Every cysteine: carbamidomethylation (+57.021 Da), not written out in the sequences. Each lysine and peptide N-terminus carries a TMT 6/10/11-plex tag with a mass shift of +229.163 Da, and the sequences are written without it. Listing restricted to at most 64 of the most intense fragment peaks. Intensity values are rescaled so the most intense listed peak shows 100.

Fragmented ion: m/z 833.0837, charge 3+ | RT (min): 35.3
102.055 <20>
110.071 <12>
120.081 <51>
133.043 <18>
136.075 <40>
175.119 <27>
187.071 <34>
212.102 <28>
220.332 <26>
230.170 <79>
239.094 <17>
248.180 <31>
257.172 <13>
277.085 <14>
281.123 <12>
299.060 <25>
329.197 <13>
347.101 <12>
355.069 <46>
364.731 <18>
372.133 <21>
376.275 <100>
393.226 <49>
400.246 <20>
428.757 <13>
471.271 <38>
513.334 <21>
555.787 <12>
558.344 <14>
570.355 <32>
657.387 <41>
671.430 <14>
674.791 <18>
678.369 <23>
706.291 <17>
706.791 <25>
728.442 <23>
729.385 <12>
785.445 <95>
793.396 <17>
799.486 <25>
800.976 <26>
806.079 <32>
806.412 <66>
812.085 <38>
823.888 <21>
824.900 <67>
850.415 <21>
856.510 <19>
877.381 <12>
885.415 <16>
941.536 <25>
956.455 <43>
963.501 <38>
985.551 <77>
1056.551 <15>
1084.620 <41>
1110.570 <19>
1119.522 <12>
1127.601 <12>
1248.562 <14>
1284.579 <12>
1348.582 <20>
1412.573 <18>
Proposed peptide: M(ox)TTVNGLFTCADGVGASGHK
Conf.: 0.80
Observed mass: 2496.229 Da
Fragment assignments:
102.055 <20> (unassigned)
110.071 <12> (H immonium)
120.081 <51> (F immonium)
133.043 <18> (C(cam) immonium)
136.075 <40> (unassigned)
175.119 <27> (unassigned)
187.071 <34> (unassigned)
212.102 <28> (unassigned)
220.332 <26> (unassigned)
230.170 <79> (whole tag)
239.094 <17> (unassigned)
248.180 <31> (unassigned)
257.172 <13> (y2++)
277.085 <14> (unassigned)
281.123 <12> (unassigned)
299.060 <25> (unassigned)
329.197 <13> (y4++)
347.101 <12> (int CAD)
355.069 <46> (unassigned)
364.731 <18> (unassigned)
372.133 <21> (unassigned)
376.275 <100> (y1+)
393.226 <49> (y6++)
400.246 <20> (unassigned)
428.757 <13> (unassigned)
471.271 <38> (y8++)
513.334 <21> (y2+)
555.787 <12> (y10-NH3++)
558.344 <14> (unassigned)
570.355 <32> (y3+)
657.387 <41> (y4+)
671.430 <14> (unassigned)
674.791 <18> (unassigned)
678.369 <23> (b4+)
706.291 <17> (unassigned)
706.791 <25> (unassigned)
728.442 <23> (unassigned)
729.385 <12> (unassigned)
785.445 <95> (y6+)
793.396 <17> (unassigned)
799.486 <25> (unassigned)
800.976 <26> (unassigned)
806.079 <32> (unassigned)
806.412 <66> (unassigned)
812.085 <38> (unassigned)
823.888 <21> (unassigned)
824.900 <67> (unassigned)
850.415 <21> (unassigned)
856.510 <19> (unassigned)
877.381 <12> (unassigned)
885.415 <16> (unassigned)
941.536 <25> (y8+)
956.455 <43> (unassigned)
963.501 <38> (unassigned)
985.551 <77> (unassigned)
1056.551 <15> (unassigned)
1084.620 <41> (unassigned)
1110.570 <19> (y10-NH3+)
1119.522 <12> (unassigned)
1127.601 <12> (y10+)
1248.562 <14> (unassigned)
1284.579 <12> (unassigned)
1348.582 <20> (unassigned)
1412.573 <18> (unassigned)

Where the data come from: The sample analysed here came from Oceanidesulfovibrio marinus. Protein cleavage by trypsin. Instrument: Q Exactive Plus; fragmentation: HCD.